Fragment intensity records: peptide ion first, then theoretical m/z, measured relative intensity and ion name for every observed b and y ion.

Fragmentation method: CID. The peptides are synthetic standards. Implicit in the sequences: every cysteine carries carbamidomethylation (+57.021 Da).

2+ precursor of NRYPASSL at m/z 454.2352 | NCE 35
mz[132.10] = 900 <y1>
mz[219.13] = 6099 <y2>
mz[266.14] = 200 <b4(2+)>
mz[271.15] = 3401 <b2>
mz[301.66] = 100 <b5(2+)>
mz[306.17] = 3000 <y3>
mz[345.17] = 400 <b6(2+)>
mz[377.20] = 500 <y4>
mz[388.69] = 9800 <b7(2+)>
mz[397.21] = 600 <y7(2+)>
mz[434.21] = 5898 <b3>
mz[474.26] = 5698 <y5>
mz[531.27] = 500 <b4>
mz[602.30] = 7500 <b5>
mz[637.32] = 3899 <y6>
mz[689.34] = 10000 <b6>
mz[776.37] = 7002 <b7>
mz[793.42] = 100 <y7>

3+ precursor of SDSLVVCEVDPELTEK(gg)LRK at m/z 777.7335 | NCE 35
mz[290.10] = 300 <b3>
mz[403.18] = 600 <b4>
mz[501.31] = 200 <y7(2+)>
mz[502.25] = 1500 <b5>
mz[601.32] = 1000 <b6>
mz[614.36] = 1600 <y9(2+)>
mz[658.44] = 200 <y4>
mz[671.87] = 900 <y10(2+)>
mz[721.40] = 1400 <y11(2+)>
mz[761.35] = 600 <b7>
mz[785.93] = 500 <y12(2+)>
mz[865.94] = 10000 <y13(2+)>
mz[888.53] = 100 <y6>
mz[890.39] = 300 <b8>
mz[915.47] = 8301 <y14(2+)>
mz[965.01] = 3000 <y15(2+)>
mz[989.46] = 200 <b9>
mz[1001.61] = 100 <y7>
mz[1014.99] = 200 <b17(2+)>
mz[1021.55] = 700 <y16(2+)>
mz[1065.07] = 1400 <y17(2+)>
mz[1104.49] = 100 <b10>
mz[1227.71] = 400 <y9>

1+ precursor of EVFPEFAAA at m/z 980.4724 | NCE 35
mz[508.24] = 200 <y5>
mz[602.28] = 500 <b5>
mz[605.29] = 6499 <y6>
mz[749.35] = 2500 <b6>
mz[752.36] = 3701 <y7>
mz[820.39] = 7202 <b7>
mz[891.42] = 10000 <b8>

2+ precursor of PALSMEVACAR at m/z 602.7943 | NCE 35
mz[169.10] = 100 <b2>
mz[175.12] = 200 <y1>
mz[246.16] = 700 <y2>
mz[282.18] = 2400 <b3>
mz[369.21] = 2800 <b4>
mz[406.19] = 4199 <y3>
mz[418.69] = 300 <y7(2+)>
mz[462.21] = 200 <y8(2+)>
mz[477.22] = 7002 <y4>
mz[500.25] = 1700 <b5>
mz[518.75] = 2900 <y9(2+)>
mz[554.27] = 300 <y10(2+)>
mz[576.29] = 6201 <y5>
mz[629.30] = 2200 <b6>
mz[705.33] = 8501 <y6>
mz[728.36] = 2400 <b7>
mz[799.40] = 1700 <b8>
mz[836.38] = 5698 <y7>
mz[923.41] = 10000 <y8>
mz[959.43] = 400 <b9>
mz[1030.47] = 400 <b10>
mz[1036.49] = 5601 <y9>
mz[1107.53] = 1200 <y10>

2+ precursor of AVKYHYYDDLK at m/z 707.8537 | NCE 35
mz[260.20] = 2400 <y2>
mz[299.21] = 200 <b3>
mz[327.16] = 200 <y5(2+)>
mz[375.22] = 1200 <y3>
mz[462.27] = 1700 <b4>
mz[463.23] = 300 <b7(2+)>
mz[477.22] = 100 <y7(2+)>
mz[490.25] = 300 <y4>
mz[558.75] = 500 <y8(2+)>
mz[578.26] = 400 <b9(2+)>
mz[599.33] = 1300 <b5>
mz[622.80] = 10000 <y9(2+)>
mz[634.80] = 600 <b10(2+)>
mz[653.31] = 1000 <y5>
mz[672.34] = 1100 <y10(2+)>
mz[762.39] = 600 <b6>
mz[816.38] = 2300 <y6>
mz[925.46] = 400 <b7>
mz[953.44] = 4099 <y7>
mz[1040.48] = 1801 <b8>
mz[1116.50] = 3701 <y8>
mz[1155.51] = 6099 <b9>
mz[1244.59] = 500 <y9>
mz[1268.59] = 2800 <b10>

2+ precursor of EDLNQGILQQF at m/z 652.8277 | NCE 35
mz[245.08] = 300 <b2>
mz[294.14] = 2200 <y2>
mz[358.16] = 500 <b3>
mz[422.20] = 1899 <y3>
mz[472.20] = 700 <b4>
mz[535.29] = 10000 <y4>
mz[600.26] = 2500 <b5>
mz[705.39] = 2700 <y6>
mz[770.37] = 7798 <b7>
mz[833.45] = 1600 <y7>
mz[883.45] = 2300 <b8>
mz[947.49] = 900 <y8>
mz[1011.51] = 1500 <b9>
mz[1139.57] = 700 <b10>

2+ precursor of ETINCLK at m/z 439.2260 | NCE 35
mz[147.11] = 2307 <y1>
mz[260.20] = 3076 <y2>
mz[324.18] = 3076 <y5(2+)>
mz[420.23] = 5386 <y3>
mz[534.27] = 10000 <y4>
mz[647.35] = 1923 <y5>